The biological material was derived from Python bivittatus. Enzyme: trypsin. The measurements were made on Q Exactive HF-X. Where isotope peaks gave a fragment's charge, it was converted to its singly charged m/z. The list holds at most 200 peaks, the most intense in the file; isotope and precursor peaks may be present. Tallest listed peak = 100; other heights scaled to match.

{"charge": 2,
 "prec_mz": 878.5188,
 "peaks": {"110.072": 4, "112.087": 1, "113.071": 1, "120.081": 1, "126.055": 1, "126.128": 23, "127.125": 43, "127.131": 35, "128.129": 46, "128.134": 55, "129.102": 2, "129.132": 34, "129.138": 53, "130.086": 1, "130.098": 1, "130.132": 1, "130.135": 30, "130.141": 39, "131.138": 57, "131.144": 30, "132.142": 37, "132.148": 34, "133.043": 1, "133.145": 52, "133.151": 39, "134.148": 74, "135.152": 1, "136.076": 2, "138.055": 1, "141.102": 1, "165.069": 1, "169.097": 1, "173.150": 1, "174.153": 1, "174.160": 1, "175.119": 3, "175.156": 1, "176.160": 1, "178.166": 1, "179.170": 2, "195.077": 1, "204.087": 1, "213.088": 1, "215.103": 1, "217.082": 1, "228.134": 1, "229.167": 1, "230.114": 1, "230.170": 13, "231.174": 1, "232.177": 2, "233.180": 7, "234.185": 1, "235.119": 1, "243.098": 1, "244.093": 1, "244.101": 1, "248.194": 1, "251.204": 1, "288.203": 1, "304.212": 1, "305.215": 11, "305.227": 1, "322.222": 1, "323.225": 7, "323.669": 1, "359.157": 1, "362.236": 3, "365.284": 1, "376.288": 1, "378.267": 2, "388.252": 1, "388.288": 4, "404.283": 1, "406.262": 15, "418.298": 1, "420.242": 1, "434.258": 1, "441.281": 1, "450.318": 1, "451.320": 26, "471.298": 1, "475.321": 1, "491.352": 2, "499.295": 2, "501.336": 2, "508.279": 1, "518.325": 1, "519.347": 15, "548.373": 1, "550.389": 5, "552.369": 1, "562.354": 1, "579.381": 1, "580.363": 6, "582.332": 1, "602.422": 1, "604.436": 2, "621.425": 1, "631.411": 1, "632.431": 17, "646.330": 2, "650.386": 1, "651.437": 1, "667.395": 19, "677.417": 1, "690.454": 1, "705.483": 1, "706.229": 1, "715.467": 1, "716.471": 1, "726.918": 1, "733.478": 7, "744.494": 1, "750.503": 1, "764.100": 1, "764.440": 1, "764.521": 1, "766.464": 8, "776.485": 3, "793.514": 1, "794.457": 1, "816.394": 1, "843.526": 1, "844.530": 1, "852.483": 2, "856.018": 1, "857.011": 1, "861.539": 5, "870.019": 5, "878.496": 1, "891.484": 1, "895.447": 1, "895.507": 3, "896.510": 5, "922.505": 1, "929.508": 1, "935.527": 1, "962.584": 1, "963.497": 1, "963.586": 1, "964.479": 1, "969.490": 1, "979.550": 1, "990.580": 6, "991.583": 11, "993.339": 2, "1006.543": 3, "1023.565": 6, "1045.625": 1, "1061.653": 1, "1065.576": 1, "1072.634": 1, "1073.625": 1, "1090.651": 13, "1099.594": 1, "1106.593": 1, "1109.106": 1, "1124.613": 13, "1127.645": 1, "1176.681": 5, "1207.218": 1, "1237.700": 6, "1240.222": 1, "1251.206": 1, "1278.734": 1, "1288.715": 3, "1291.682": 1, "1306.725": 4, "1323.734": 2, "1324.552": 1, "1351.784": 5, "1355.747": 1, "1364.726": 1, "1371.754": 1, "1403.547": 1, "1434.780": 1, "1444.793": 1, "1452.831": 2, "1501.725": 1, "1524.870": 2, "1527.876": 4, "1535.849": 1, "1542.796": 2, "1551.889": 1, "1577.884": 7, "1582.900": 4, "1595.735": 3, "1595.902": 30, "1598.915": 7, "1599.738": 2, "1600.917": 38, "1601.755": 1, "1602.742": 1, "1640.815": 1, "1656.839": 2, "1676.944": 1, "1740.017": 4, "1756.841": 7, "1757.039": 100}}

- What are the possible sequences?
  (+304.21)-TLLTQEVSEK(+304.21)
Confidence: 99%

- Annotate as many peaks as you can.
  126.128: reporter ion
127.125: reporter ion
127.131: reporter ion
128.129: reporter ion
128.134: reporter ion
129.132: reporter ion
129.138: reporter ion
130.132: reporter ion
130.135: reporter ion
130.141: reporter ion
131.138: reporter ion
131.144: reporter ion
132.142: reporter ion
132.148: reporter ion
133.145: reporter ion
133.151: reporter ion
134.148: reporter ion
135.152: reporter ion
305.215: intact tag
359.157: internal TQE
378.267: a1
406.262: b1
451.320: y1
491.352: a2
501.336: b2-H2O
519.347: b2
562.354: y2-H2O
580.363: y2
604.436: a3
632.431: b3
667.395: y3
705.483: a4
715.467: b4-H2O
733.478: b4
766.464: y4
843.526: b5-H2O
844.530: b5-H2O isotope
861.539: b5
895.507: y5
962.584: a6
990.580: b6
1006.543: y6-NH3
1023.565: y6
1106.593: y7-H2O
1124.613: y7
1176.681: b8
1237.700: y8

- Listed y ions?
  y1, y2, y3, y4, y5, y6, y7 and y8.

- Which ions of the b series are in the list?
  b1, b2, b3, b4, b5, b6 and b8.